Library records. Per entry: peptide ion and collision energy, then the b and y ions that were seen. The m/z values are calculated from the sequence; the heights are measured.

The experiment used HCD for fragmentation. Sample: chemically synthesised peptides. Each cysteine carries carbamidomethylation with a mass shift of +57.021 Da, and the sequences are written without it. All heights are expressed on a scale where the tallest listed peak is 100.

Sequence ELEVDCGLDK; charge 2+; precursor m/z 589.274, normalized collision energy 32
147.113 = 9 (y1)
243.134 = 24 (b2)
262.140 = 23 (y2)
372.177 = 8 (b3)
375.224 = 6 (y3)
403.689 = 2 (y7(2+))
432.245 = 22 (y4)
592.276 = 48 (y5)
707.303 = 100 (y6)
806.371 = 58 (y7)
935.414 = 57 (y8)
1048.498 = 2 (y9)

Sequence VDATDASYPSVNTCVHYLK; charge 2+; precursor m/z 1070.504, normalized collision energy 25
147.113 = 1 (y1)
215.103 = 2 (b2)
260.197 = 3 (y2)
286.140 = 3 (b3)
387.187 = 2 (b4)
423.260 = 4 (y3)
502.214 = 4 (b5)
560.319 = 7 (y4)
573.251 = 5 (b6)
659.335 = 5 (y11(2+))
659.388 = 2 (y5)
660.284 = 7 (b7)
740.866 = 5 (y12(2+))
819.418 = 2 (y6)
819.901 = 5 (y14(2+))
823.347 = 12 (b8)
877.414 = 3 (y15(2+))
920.466 = 2 (y7)
927.938 = 4 (y16(2+))
963.457 = 8 (y17(2+))
997.452 = 1 (b18(2+))
1034.509 = 11 (y8)
1133.577 = 2 (y9)
1220.609 = 4 (y10)
1317.662 = 100 (y11)
1480.725 = 15 (y12)
1567.757 = 13 (y13)
1638.794 = 5 (y14)
1717.749 = 2 (b16)
1753.821 = 3 (y15)

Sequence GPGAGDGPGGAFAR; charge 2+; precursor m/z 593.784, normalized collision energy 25
155.081 = 18 (b2)
175.119 = 9 (y1)
212.103 = 23 (b3)
246.156 = 9 (y2)
283.140 = 56 (b4)
338.182 = 2 (y7(2+))
340.162 = 19 (b5)
366.693 = 2 (y8(2+))
393.224 = 10 (y3)
452.717 = 2 (y10(2+))
455.188 = 37 (b6)
464.262 = 5 (y4)
488.236 = 9 (y11(2+))
512.210 = 8 (b7)
516.747 = 6 (y12(2+))
521.283 = 8 (y5)
565.273 = 39 (y13(2+))
578.305 = 6 (y6)
666.284 = 3 (b9)
675.357 = 53 (y7)
723.306 = 2 (b10)
732.379 = 96 (y8)
794.343 = 4 (b11)
847.406 = 33 (y9)
904.427 = 100 (y10)
941.411 = 3 (b12)
975.464 = 13 (y11)
1012.448 = 5 (b13)
1032.486 = 37 (y12)